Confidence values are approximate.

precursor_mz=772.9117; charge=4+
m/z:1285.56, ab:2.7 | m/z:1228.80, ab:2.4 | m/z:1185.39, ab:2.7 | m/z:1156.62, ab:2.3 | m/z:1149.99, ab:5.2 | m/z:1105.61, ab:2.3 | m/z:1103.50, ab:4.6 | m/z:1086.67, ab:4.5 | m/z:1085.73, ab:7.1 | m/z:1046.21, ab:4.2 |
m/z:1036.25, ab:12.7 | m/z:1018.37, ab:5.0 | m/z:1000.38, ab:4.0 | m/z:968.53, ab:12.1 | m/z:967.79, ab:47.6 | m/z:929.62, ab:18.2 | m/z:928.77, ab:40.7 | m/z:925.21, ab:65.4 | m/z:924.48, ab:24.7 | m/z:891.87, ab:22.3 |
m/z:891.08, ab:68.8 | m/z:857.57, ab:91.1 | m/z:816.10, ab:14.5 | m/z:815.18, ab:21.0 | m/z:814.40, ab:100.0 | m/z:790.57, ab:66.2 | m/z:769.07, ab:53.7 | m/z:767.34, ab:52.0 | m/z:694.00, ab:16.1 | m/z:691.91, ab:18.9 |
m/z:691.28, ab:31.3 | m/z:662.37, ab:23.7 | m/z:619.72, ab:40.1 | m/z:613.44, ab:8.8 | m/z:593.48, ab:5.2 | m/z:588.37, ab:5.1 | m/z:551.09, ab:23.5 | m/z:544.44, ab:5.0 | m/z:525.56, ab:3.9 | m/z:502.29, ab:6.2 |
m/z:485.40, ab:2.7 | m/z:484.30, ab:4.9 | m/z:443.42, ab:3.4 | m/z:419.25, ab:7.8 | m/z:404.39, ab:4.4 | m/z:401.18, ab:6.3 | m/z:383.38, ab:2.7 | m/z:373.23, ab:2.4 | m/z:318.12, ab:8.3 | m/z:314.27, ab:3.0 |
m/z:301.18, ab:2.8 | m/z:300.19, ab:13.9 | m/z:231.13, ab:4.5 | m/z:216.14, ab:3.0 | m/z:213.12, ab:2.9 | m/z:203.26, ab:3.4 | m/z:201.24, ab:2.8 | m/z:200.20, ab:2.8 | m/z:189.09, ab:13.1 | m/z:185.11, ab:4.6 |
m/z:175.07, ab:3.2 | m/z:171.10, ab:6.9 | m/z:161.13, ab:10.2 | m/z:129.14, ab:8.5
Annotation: 175.07 = y1 +R | 613.44 = y5 | 404.39 = y7^2 +PP | 551.09 = y10^2 +PPV | 1228.80 = y11 +K | 928.77 = y17^2 | 619.72 = y17^3 | 662.37 = y18^3 +K | 1036.25 = y19^2 +S | 691.28 = y19^3 | 1085.73 = y20^2 +V | 1149.99 = y21^2 +Q | 1185.39 = y22^2 +A | 790.57 = y22^3 | 814.40 = y23^3 +A | 891.08 = y25^3 +TE | 924.48 = y26^3 +T | 967.79 = y27^3 +E | 189.09 = b2 +TS | 318.12 = b3 +E | 419.25 = b4 +T | 1018.37 = b10 | 1105.61 = b11 +S | 857.57 = b17^2 | 171.10 = b2-H2O | 300.19 = b3-H2O | 401.18 = b4-H2O | 1000.38 = b10-H2O | 161.13 = a2
Shortlist: {"TSETTEAAQVSKPQGPTFKPPVPPRPQGR": "firm, 99%"}
PTMs: none
Elemental formula: C135H218N40O43
Calculated monoisotopic mass: 3087.6101 Da
Intensity explained: 63%
Source protein: PDZ domain-containing protein 8 (Pdzd8, B9EJ80)
Position in protein: 563-591
Protein's organism: Mus musculus
Stretches of unproven order: T1-S2, T5-E6, P13-T17, P20-V22, R25-G28

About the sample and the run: Species sampled: Mus musculus. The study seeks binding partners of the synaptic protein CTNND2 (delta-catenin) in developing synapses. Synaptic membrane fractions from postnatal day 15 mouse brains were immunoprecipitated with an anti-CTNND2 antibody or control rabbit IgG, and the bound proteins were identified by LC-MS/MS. Sample details: strain: Swiss; material: brain synaptic membrane fraction; time: postnatal day 15. Enzymatic digestion was performed using trypsin. How were the spectra acquired? On Orbitrap Fusion, using HCD. Fragment tolerance: 0.5 m/z.